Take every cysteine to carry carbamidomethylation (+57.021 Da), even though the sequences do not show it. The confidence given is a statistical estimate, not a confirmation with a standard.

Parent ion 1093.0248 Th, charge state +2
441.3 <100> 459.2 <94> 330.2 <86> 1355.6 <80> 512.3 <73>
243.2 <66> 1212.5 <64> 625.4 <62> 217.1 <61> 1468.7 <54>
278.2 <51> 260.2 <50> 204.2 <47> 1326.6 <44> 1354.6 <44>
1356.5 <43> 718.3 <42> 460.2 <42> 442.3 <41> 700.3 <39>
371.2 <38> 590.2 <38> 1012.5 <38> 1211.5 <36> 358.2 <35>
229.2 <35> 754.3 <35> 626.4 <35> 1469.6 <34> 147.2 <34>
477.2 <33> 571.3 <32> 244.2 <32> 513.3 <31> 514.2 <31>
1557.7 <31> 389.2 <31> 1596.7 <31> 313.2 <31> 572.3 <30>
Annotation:
- 147.2: y1
- 278.2: y2
- 441.3: y3
- 512.3: y4
- 625.4: y5
- 754.3: y6
- 1211.5: y10
- 1354.6: y11
- 217.1: b2
- 330.2: b3
- 459.2: b4
- 590.2: b5
- 718.3: b6
- 260.2: y2-18
- 700.3: b6-18
- 442.3: y3+i
- 513.3: y4+i
Putative peptide: TDLEMQIE[+14.0157]SLNE[+14.0157]ELAYMK [favoured]; alternatively TDLEMQIE[+14.0157]SLNEE[+14.0157]LAYMK [outside chance]
The site of the modification is ambiguous.

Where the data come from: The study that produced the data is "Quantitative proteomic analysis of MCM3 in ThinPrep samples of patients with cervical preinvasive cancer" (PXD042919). Sampled organism(s): Homo sapiens. Experimental condition: material: cervical cytology cells (ThinPrep liquid-based sample); method: Orbitrap Fusion Lumos, DDA. Digestion: trypsin. Fragment masses are of low resolution, good to about 0.5 m/z.